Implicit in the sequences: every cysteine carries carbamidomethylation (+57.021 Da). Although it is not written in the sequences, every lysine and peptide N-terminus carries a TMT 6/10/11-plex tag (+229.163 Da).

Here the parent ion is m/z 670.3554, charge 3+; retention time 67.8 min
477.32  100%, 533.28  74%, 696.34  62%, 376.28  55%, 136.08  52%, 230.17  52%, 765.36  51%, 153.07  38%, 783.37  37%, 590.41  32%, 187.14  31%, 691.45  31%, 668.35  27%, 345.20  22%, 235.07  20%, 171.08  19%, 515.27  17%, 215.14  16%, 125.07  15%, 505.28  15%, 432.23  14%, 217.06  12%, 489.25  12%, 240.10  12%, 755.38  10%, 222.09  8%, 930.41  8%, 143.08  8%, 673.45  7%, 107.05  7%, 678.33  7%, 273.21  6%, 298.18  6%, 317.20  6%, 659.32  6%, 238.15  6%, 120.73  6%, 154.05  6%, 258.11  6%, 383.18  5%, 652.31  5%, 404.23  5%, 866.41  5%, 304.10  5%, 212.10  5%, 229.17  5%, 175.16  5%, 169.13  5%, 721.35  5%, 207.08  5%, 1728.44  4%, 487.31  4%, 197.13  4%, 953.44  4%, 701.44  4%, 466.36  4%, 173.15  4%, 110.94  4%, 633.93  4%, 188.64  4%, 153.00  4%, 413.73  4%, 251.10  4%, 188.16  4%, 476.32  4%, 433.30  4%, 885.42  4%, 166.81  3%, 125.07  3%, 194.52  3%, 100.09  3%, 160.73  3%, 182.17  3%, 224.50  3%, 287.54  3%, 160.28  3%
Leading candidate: DSTYSM[Oxidation]SSTLTLTK [near certain]
Modifications: oxidation on M6
Molecular formula: C80[13C]8H147N17[15N]2O31S
Bonds covered: 10 of 13
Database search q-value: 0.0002
Measured neutral mass: 2008.044 Da
Residues whose order the peaks leave open: S7-L10
Explained peaks:
| m/z | ion |
|---|---|
| 136.08 | imm(Y) |
| 187.14 | int TL-CO |
| 197.13 | int TL-H2O |
| 207.08 | int SM[Oxidation]-CO |
| 215.14 | int TL |
| 217.06 | int SM[Oxidation]-H2O |
| 230.17 | tag ion |
| 235.07 | int SM[Oxidation] |
| 251.10 | int YS |
| 317.20 | a1 |
| 345.20 | b1 |
| 376.28 | y1 |
| 404.23 | a2 |
| 432.23 | b2 |
| 477.32 | y2 |
| 505.28 | a3 |
| 515.27 | b3-H2O |
| 533.28 | b3 |
| 590.41 | y3 |
| 668.35 | a4 |
| 673.45 | y4-H2O |
| 678.33 | b4-H2O |
| 691.45 | y4 |
| 696.34 | b4 |
| 755.38 | a5 |
| 765.36 | b5-H2O |
| 783.37 | b5 |
| 866.41 | b6-CH4SO |
| 930.41 | b6 |
| 953.44 | b7-CH4SO |

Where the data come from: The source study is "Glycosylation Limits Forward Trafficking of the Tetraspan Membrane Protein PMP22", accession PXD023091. Sample origin: Homo sapiens. Sample details: strain: HEK293; material: cell lysate; treatment: anti-myc co-immunoprecipitation (PMP22 bait); extract: anti-myc immunoprecipitate; method: TMT 6-plex, MudPIT LC-MS/MS. The digesting enzyme was trypsin. The technique used to fragment the peptides was HCD.